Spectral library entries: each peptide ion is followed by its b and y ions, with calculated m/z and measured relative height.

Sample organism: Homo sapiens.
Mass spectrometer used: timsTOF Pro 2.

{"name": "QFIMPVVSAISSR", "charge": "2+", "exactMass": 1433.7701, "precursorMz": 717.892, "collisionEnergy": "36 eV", "data": [[276.134,44,"b(2)"],[349.183,14,"y(3)"],[389.218,100,"b(3)"],[462.267,34,"y(4)"],[520.259,17,"b(4)"],[617.312,33,"b(5)"],[620.336,24,"y(6)"],[719.405,47,"y(7)"],[818.473,24,"y(8)"],[915.526,82,"y(9)"],[1046.566,31,"y(10)"],[1159.650,29,"y(11)"]]}

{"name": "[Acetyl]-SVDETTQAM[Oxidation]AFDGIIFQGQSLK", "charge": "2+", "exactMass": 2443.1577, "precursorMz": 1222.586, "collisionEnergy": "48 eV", "data": [[260.197,100,"y(2)"],[532.309,79,"y(5)"],[660.367,30,"y(6)"],[807.436,74,"y(7)"],[874.379,46,"b(8)"],[1021.414,45,"b(9)"],[1090.625,24,"y(10)"],[1205.652,25,"y(11)"],[1637.736,20,"b(15)"]]}

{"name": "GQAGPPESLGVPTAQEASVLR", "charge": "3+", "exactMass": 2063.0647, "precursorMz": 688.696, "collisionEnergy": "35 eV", "data": [[288.203,100,"y(2)"],[536.293,76,"y(10)++"],[545.341,62,"y(5)"],[674.383,32,"y(6)"],[724.326,75,"b(8)"],[802.442,58,"y(7)"],[873.479,54,"y(8)"],[894.432,58,"b(10)"],[974.527,44,"y(9)"],[1071.579,46,"y(10)"]]}

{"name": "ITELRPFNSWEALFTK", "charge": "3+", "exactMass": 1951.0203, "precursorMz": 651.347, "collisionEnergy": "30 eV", "data": [[215.139,54,"b(2)"],[395.229,30,"y(3)"],[486.269,88,"b(8)++"],[508.313,55,"y(4)"],[579.350,49,"y(5)"],[613.367,40,"b(5)"],[622.825,100,"b(10)++"],[708.393,79,"y(6)"],[722.865,44,"b(12)++"],[748.388,57,"y(12)++"],[804.930,52,"y(13)++"],[852.941,60,"b(14)++"],[869.452,72,"y(14)++"],[894.472,65,"y(7)"],[919.975,66,"y(15)++"],[971.531,49,"b(8)"],[1058.563,36,"b(9)"]]}

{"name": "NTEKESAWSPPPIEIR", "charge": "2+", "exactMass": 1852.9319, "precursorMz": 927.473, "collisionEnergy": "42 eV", "data": [[288.203,62,"y(2)"],[417.246,58,"y(3)"],[602.278,100,"b(5)"],[724.435,25,"y(6)"],[821.488,46,"y(7)"],[946.427,87,"b(8)"],[1033.458,32,"b(9)"],[1094.599,61,"y(9)"]]}

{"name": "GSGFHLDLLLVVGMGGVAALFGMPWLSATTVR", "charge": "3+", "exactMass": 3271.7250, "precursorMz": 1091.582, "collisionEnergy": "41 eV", "data": [[777.411,100,"b(16)++"],[933.515,13,"y(8)"],[1030.568,39,"y(9)"],[1122.089,64,"b(23)++"],[1161.609,54,"y(10)"],[1365.698,37,"y(12)"]]}

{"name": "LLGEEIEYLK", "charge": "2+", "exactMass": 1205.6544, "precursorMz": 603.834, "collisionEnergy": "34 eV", "data": [[227.175,24,"b(2)"],[260.197,87,"y(2)"],[423.260,29,"y(3)"],[542.282,87,"b(5)"],[552.303,69,"y(4)"],[655.366,30,"b(6)"],[665.387,65,"y(5)"],[784.409,16,"b(7)"],[794.429,28,"y(6)"],[923.472,34,"y(7)"],[947.472,37,"b(8)"],[980.494,100,"y(8)"],[1093.578,97,"y(9)"]]}

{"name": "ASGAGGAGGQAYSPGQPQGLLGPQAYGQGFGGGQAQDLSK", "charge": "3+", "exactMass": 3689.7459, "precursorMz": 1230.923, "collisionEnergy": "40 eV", "data": [[472.215,61,"b(7)"],[661.352,50,"y(6)"],[714.317,100,"b(10)"],[785.354,25,"b(11)"],[933.442,79,"y(19)++"],[948.417,44,"b(12)"],[960.474,53,"y(10)"],[1035.449,50,"b(13)"],[1164.564,52,"y(12)"],[1187.593,62,"y(24)++"],[1317.582,75,"b(16)"],[1328.659,56,"y(27)++"],[1349.644,75,"y(14)"],[1512.708,42,"y(15)"]]}

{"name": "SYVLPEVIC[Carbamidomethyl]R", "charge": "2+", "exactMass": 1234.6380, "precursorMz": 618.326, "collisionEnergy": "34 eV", "data": [[251.103,17,"b(2)"],[335.150,16,"y(2)"],[350.171,47,"b(3)"],[448.234,13,"y(3)"],[463.255,11,"b(4)"],[547.302,13,"y(4)"],[560.308,13,"b(5)"],[676.345,6,"y(5)"],[773.397,100,"y(6)"],[886.482,27,"y(7)"],[985.550,7,"y(8)"]]}

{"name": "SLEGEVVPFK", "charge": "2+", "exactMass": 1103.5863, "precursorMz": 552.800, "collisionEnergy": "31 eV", "data": [[294.181,10,"y(2)"],[387.187,15,"b(4)"],[391.234,100,"y(3)"],[490.302,35,"y(4)"],[516.230,19,"b(5)"],[589.371,31,"y(5)"],[615.298,23,"b(6)"],[714.367,19,"b(7)"],[718.413,22,"y(6)"],[775.435,55,"y(7)"],[904.477,28,"y(8)"]]}

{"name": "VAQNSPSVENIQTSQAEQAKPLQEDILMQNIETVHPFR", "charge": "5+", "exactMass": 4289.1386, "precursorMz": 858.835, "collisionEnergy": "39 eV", "data": [[299.171,82,"b(3)"],[413.214,32,"b(4)"],[419.240,63,"y(3)"],[500.246,91,"b(5)"],[556.299,67,"y(4)"],[620.825,85,"y(10)++"],[655.367,69,"y(5)"],[686.346,100,"y(11)++"],[1026.485,84,"b(10)"],[1240.643,66,"y(10)"]]}